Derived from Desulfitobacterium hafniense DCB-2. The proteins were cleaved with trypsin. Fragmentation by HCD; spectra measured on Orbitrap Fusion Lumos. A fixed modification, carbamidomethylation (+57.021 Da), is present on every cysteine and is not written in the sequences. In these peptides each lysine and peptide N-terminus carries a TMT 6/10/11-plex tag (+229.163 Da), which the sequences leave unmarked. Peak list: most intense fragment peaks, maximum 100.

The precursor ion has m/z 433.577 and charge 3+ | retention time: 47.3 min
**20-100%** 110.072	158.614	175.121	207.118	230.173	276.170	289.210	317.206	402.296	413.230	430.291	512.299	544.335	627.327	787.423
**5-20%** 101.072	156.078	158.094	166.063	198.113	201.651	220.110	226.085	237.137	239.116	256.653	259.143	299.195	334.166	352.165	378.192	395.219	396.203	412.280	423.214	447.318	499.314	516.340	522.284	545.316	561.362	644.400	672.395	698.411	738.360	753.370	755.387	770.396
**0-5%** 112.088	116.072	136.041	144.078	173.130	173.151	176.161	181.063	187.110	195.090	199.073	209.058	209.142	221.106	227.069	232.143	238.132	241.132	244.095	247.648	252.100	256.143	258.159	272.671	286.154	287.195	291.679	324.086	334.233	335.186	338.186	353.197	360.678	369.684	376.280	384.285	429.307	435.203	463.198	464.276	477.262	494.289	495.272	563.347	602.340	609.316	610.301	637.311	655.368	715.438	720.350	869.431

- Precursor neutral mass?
  1297.709 Da, found by subtracting 1.00728 from the m/z and multiplying the difference by 3.

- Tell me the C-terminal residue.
  Arginine (R)

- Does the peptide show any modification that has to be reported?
  None.

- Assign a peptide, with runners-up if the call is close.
  SLNQDVHTR
Confidence: almost certain, 99%

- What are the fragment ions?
  - immonium Q, 101.072
- immonium H, 110.072
- immonium R-NH3, 112.088
- y(1)-NH3, 158.094
- y(1), 175.121
- y(3)-H2O++, 198.113
- y(3)++, 207.118
- int VH-CO, 209.142
- int HT-H2O, 221.106
- whole tag, 230.173
- int VH, 237.137
- int HT, 239.116
- int QD, 244.095
- y(4)-H2O++, 247.648
- y(4)++, 256.653
- y(2)-H2O, 258.159
- y(2)-NH3, 259.143
- y(2), 276.170
- a(1), 289.210
- b(1), 317.206
- int VHT, 338.186
- int DVH, 352.165
- y(6)-NH3++, 369.684
- y(3)-H2O, 395.219
- y(3)-NH3, 396.203
- a(2), 402.296
- b(2)-H2O, 412.280
- y(3), 413.230
- b(2), 430.291
- y(4)-H2O, 494.289
- y(4)-NH3, 495.272
- y(4), 512.299
- a(3), 516.340
- b(3), 544.335
- y(5)-H2O, 609.316
- y(5)-NH3, 610.301
- y(5), 627.327
- a(4), 644.400
- b(4)-NH3, 655.368
- b(4), 672.395
- y(6)-NH3, 738.360
- y(6), 755.387
- b(5)-NH3, 770.396
- b(5), 787.423
- y(7), 869.431

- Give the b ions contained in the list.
  b1, b2, b3, b4 and b5.